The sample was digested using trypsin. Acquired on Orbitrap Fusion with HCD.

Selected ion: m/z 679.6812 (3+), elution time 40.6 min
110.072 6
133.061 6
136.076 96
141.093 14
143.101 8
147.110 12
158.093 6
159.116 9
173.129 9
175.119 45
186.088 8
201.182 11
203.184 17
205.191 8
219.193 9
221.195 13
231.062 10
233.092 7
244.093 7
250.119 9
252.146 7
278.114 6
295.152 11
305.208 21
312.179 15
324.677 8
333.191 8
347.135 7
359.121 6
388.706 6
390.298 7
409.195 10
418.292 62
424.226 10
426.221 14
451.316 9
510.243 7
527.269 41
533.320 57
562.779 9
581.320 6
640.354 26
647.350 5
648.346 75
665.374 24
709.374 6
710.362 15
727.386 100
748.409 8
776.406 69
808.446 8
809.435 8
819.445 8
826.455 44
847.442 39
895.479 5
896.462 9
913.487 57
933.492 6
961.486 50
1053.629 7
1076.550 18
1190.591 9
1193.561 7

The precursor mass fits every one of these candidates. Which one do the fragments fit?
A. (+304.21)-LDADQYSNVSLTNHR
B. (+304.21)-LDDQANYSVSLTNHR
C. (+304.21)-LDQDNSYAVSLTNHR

(B)
b and y ions that find a matching peak: 11 for A, 15 for B and 10 for C.

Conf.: confident
Fragment ions: 110.072 (imm(H)), 136.076 (imm(Y)), 158.093 (y1-NH3), 175.119 (y1), 186.088 (int(AN)), 231.062 (int(DD)), 244.093 (int(DQ)), 250.119 (int(NY-CO)), 278.114 (int(NY)), 295.152 (y2-NH3), 312.179 (y2), 359.121 (int(DDQ)), 409.195 (y3-NH3), 426.221 (y3), 510.243 (y4-NH3), 527.269 (y4), 533.320 (b2), 640.354 (y5), 648.346 (b3), 709.374 (y6-H2O), 710.362 (y6-NH3), 727.386 (y6), 776.406 (b4), 808.446 (y7-H2O), 809.435 (y7-NH3), 826.455 (y7), 847.442 (b5), 895.479 (y8-H2O), 896.462 (y8-NH3), 913.487 (y8), 933.492 (a6), 961.486 (b6), 1076.550 (y9), 1190.591 (y10)